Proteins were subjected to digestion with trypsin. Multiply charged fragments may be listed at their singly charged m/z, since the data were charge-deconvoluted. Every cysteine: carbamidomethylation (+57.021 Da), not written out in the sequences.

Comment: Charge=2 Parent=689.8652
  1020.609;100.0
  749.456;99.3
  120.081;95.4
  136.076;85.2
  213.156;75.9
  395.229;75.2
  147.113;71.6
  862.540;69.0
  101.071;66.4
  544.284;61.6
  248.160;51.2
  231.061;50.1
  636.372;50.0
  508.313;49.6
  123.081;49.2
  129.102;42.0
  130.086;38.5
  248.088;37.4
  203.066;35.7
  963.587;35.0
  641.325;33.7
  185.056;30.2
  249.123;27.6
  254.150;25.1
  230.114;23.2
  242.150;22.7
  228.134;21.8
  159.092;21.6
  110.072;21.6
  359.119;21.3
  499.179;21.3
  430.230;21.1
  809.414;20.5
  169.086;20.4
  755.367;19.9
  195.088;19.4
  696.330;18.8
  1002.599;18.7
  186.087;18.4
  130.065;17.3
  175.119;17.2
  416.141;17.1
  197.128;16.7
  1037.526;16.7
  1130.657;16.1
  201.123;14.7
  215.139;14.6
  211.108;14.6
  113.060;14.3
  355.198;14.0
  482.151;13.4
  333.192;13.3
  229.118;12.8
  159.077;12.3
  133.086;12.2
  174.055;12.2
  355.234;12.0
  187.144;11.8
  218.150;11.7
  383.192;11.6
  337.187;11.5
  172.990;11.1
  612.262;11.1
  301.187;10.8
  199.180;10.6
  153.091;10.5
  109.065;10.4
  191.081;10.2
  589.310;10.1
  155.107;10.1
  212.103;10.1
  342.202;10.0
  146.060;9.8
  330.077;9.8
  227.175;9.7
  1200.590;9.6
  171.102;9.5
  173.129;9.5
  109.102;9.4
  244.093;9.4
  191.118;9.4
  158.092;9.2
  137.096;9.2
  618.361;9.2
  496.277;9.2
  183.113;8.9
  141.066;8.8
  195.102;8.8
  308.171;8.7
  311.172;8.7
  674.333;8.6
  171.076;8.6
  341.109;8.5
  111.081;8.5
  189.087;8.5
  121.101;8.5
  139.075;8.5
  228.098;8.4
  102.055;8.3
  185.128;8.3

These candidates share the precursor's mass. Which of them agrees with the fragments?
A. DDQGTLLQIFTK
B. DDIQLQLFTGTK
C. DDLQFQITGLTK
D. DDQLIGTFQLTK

It is A, DDQGTLLQIFTK. The matched b and y ions number 12 for A, 3 for B, 3 for C and 6 for D.

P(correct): 99%
Marked peaks: 101.071 imm. Q, 120.081 imm. F, 129.102 y1-H2O, 130.086 y1-NH3, 141.066 int(GT-H2O), 147.113 y1, 158.092 int(QG-CO), 159.077 int(GT), 186.087 int(QG), 187.144 int(TL-CO), 197.128 int(TL-H2O), 199.180 int(LL-CO), 203.066 a2, 215.139 int(TL), 227.175 int(LL), 231.061 b2, 242.150 int(LQ), 244.093 int(DQ), 248.160 y2, 249.123 int(FT), 341.109 b3-H2O, 355.234 int(LLQ), 359.119 b3, 395.229 y3, 416.141 b4, 499.179 b5-H2O, 508.313 y4, 612.262 b6-H2O, 618.361 y5-H2O, 636.372 y5, 749.456 y6, 862.540 y7, 963.587 y8, 1002.599 y9-H2O, 1020.609 y9, 1130.657 y10-H2O